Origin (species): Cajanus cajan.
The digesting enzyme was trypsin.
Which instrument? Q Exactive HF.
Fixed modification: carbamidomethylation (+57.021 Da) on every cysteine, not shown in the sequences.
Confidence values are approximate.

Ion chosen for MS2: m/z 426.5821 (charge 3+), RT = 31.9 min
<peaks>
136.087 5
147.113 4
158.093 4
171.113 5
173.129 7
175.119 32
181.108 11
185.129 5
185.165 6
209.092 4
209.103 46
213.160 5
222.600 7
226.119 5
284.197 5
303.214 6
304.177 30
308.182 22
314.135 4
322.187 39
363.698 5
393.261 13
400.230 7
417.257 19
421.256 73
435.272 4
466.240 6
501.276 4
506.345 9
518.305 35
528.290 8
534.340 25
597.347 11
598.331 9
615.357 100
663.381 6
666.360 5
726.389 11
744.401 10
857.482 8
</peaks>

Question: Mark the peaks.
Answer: 158.093 [y1-NH3] | 175.119 [y1] | 181.108 [a2] | 185.129 [int AL] | 185.165 [int LV-CO] | 209.103 [b2] | 213.160 [int LV] | 284.197 [int ALV] | 303.214 [y2] | 304.177 [b3-H2O] | 308.182 [y5²⁺] | 322.187 [b3] | 363.698 [y6-H2O²⁺] | 393.261 [a4] | 400.230 [y3-NH3] | 417.257 [y3] | 421.256 [b4] | 501.276 [y4-NH3] | 506.345 [a5] | 518.305 [y4] | 534.340 [b5] | 597.347 [y5-H2O] | 598.331 [y5-NH3] | 615.357 [y5] | 663.381 [b6] | 726.389 [y6-H2O] | 744.401 [y6] | 857.482 [y7]

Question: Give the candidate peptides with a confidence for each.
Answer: HALVLEPTNKR
Posterior probability: 0.99